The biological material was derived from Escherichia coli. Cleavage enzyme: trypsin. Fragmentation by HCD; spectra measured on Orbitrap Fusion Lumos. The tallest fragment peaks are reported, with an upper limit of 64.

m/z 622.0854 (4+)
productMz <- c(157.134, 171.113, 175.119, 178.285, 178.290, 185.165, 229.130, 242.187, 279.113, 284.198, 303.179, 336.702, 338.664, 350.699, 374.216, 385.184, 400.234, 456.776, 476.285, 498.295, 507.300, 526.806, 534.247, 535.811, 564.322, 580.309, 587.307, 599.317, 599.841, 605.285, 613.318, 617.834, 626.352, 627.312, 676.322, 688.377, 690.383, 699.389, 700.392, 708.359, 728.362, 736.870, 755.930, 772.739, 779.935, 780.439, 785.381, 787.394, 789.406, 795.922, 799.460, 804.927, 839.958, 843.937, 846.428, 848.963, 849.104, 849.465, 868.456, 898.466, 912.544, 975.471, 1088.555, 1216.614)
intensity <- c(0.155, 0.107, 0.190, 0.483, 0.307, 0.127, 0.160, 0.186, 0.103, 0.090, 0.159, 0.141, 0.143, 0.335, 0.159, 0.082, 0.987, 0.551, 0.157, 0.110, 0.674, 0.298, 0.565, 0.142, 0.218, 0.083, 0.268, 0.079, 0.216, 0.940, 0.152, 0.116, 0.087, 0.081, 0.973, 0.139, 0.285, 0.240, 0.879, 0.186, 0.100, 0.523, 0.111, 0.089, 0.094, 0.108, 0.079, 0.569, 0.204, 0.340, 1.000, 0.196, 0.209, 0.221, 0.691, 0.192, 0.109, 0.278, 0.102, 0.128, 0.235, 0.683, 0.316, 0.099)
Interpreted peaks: 175.119 = y1, 303.179 = y2, 374.216 = y3, 534.247 = y4, 605.285 = y5, 676.322 = y6, 338.664 = y6 2+, 789.406 = y7, 846.428 = y8, 975.471 = y9, 1088.555 = y10, 1216.614 = y11, 708.359 = y14 2+, 736.870 = y15 2+, 787.394 = y16 2+, 843.937 = y17 2+, 587.307 = b6, 700.392 = b7, 350.699 = b7 2+, 799.460 = b8, 400.234 = b8 2+, 912.544 = b9, 456.776 = b9 2+, 507.300 = b10 2+, 535.811 = b11 2+, 564.322 = b12 2+, 599.841 = b13 2+, 699.389 = b15 2+, 755.930 = b16 2+, 848.963 = b18 2+, 728.362 = y15-NH3 2+, 498.295 = b10-H2O 2+, 526.806 = b11-H2O 2+, 626.352 = b14-H2O 2+, 690.383 = b15-H2O 2+, 839.958 = b18-H2O 2+, 617.834 = precursor-NH3 4+, 171.113 = int. GI, 849.465 = b18 2+ iso1
Peptide: HHLAAGIVLTGGAAQIEGLAAC(+57.02)AQR
P(correct): 99%
Molecular formula: C106H177N35O32S
Monoisotopic mass: 2484.3020 Da
Intensity explained: 79%
Cleavages seen: 19 of 24
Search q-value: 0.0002
From protein: Cell division protein FtsA (ftsA, P0ABH2)
Position in protein: 326-350
Observed mass: 2484.312 Da